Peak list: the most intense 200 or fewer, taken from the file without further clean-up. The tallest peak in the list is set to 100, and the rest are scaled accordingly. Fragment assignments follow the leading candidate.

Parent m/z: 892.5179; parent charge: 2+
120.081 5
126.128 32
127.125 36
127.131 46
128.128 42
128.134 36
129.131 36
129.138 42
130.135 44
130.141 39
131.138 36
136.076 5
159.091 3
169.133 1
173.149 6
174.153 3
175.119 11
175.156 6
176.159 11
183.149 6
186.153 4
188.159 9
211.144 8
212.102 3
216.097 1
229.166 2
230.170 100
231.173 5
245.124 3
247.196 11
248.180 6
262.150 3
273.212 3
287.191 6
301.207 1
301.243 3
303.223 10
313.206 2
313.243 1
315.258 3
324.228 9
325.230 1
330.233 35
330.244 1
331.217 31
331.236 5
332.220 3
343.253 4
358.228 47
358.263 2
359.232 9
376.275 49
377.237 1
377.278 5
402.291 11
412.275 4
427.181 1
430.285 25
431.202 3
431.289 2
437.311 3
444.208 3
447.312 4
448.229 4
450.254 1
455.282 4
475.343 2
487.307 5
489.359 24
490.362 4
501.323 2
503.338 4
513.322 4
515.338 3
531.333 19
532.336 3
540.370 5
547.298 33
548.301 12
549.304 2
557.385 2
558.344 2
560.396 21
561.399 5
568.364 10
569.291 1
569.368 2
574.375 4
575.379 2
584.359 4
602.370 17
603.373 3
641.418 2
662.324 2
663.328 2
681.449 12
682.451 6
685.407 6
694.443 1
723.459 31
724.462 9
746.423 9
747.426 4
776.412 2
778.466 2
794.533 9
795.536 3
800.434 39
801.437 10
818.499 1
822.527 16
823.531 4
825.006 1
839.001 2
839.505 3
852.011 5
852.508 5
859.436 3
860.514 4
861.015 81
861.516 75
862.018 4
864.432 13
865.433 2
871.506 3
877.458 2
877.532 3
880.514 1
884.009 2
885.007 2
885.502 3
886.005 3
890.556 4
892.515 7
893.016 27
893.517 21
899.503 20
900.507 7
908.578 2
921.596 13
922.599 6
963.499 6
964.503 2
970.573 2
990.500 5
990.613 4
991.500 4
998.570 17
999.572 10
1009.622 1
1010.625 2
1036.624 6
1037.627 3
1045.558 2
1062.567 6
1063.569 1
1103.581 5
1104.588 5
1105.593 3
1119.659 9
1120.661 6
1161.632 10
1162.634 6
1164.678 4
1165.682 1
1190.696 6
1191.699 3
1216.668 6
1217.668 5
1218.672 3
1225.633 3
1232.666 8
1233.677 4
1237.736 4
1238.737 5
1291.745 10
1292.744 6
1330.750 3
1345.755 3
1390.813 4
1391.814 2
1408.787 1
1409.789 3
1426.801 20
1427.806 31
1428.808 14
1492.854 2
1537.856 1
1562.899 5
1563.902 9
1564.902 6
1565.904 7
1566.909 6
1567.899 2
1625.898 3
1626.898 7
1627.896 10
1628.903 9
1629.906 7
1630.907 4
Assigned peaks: 175.119 y1+ | 262.150 y2+ | 448.229 y3+ | 547.298 y4+ | 662.324 y5+ | 990.500 y8+ | 1103.581 y9+ | 1216.668 y10+ | 1426.801 y12+ | 358.228 b1+ | 455.282 b2+ | 568.364 b3+ | 681.449 b4+ | 794.533 b5+ | 908.578 b6+ | 1009.622 b7+ | 1237.736 b9+ | 245.124 y2-NH3+ | 431.202 y3-NH3+ | 859.436 y7-NH3+ | 1408.787 y12-H2O+ | 1409.789 y12-NH3+ | 330.233 a1+ | 540.370 a3+ | 884.009 prec-NH3++ | 892.515 prec++ | 324.228 PIL internal | 437.311 PILI internal | 444.208 NTID internal | 159.091 W immonium | 230.170 intact tag | 126.128 tag reporter | 127.125 tag reporter | 127.131 tag reporter | 128.128 tag reporter | 128.134 tag reporter | 129.131 tag reporter | 129.138 tag reporter | 130.135 tag reporter | 130.141 tag reporter | 131.138 tag reporter | 231.173 intact tag iso1 | 325.230 PIL internal iso1 | 331.236 a1+ iso1 | 359.232 b1+ iso1 | 548.301 y4+ iso1 | 549.304 y4+ iso2 | 569.368 b3+ iso1 | 682.451 b4+ iso1 | 795.536 b5+ iso1 | 991.500 y8+ iso1 | 1104.588 y9+ iso1 | 1105.593 y9+ iso2 | 1217.668 y10+ iso1 | 1218.672 y10+ iso2 | 1238.737 b9+ iso1 | 1427.806 y12+ iso1 | 1428.808 y12+ iso2
Possible identities: {"[TMT6plex]-QPILINTIDVWSR": "tentative", "[TMT6plex]-QPILLNTIDVWSR": "tentative"}
Further peaks fit a co-eluting peptide: [TMT6plex]-TVTAM[Oxidation]DVVYALK[TMT6plex] (2+), giving 376.275 y1+ | 430.285 b2+ | 489.359 y2+ | 531.333 b3+ | 560.396 y3+ | 602.370 b4+ | 723.459 y4+ | 822.527 y5+ | 864.432 b6+ | 921.596 y6+ | 963.499 b7+ | 1036.624 y7+ | 1062.567 b8+ | 1225.633 b9+

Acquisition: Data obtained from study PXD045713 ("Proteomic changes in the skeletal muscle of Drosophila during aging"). Species sampled: Drosophila melanogaster. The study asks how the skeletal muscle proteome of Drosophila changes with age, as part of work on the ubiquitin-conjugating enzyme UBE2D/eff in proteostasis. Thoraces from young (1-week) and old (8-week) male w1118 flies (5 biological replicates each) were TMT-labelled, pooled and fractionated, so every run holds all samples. Recorded for this sample: run type: fraction series; strain: w1118; material: thorax (skeletal muscle), male; mixed conditions: age 1 week and 8 weeks; fraction: 7. Digestion was done with trypsin. Note that the data were acquired on Orbitrap Fusion with HCD fragmentation.